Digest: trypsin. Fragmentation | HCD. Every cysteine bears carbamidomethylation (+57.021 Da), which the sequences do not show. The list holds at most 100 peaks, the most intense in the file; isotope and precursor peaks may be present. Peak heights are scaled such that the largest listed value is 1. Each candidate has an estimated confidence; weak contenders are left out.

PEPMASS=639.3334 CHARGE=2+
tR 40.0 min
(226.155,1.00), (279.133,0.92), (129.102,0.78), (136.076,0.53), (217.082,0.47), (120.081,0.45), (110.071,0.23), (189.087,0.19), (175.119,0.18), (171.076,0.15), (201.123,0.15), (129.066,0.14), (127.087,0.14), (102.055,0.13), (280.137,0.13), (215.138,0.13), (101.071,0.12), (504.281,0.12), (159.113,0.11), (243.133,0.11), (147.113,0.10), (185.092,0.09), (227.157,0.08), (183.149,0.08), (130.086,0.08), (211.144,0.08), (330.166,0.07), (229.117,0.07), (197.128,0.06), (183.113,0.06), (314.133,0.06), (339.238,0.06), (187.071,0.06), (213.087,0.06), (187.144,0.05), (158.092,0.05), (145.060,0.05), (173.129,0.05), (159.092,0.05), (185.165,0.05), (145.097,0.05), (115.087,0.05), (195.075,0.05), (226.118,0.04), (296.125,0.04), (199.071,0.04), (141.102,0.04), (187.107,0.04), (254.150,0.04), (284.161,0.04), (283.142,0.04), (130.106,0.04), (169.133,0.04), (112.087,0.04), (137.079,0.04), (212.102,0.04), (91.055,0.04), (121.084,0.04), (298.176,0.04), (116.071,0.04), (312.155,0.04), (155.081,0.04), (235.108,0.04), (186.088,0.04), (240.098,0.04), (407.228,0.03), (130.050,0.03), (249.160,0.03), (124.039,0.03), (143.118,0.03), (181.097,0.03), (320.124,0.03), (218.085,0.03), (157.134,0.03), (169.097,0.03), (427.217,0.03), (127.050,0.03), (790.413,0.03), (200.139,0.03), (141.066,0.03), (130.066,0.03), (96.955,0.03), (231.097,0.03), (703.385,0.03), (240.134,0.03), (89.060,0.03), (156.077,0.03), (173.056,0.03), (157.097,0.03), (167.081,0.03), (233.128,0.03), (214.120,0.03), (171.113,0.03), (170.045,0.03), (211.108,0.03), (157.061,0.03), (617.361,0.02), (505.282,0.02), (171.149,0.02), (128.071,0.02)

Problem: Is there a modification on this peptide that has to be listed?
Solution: None to report.

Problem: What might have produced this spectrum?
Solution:
  TDLETTLPKPY (confidence 0.99)

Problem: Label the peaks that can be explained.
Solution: y2+ = 279.13 | immonium Y = 136.08 | b2+ = 217.08 | a2+ = 189.09 | immonium E = 102.06 | y2+ 13C = 280.14 | y4+ = 504.28 | b3+ = 330.17 | LPK internal = 339.24 | b2-H2O+ = 199.07 | immonium Y 13C = 137.08 | b3-H2O+ = 312.16 | y3+ = 407.23 | b2+ 13C = 218.09 | y5+ = 617.36 | y4+ 13C = 505.28

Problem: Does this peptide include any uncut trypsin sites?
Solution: None were missed.

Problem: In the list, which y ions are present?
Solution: y2, y3, y4 and y5.

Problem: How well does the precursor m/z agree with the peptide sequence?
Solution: Calculated m/z: 639.3348; error: -2.2 ppm.

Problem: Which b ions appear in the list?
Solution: b2 and b3.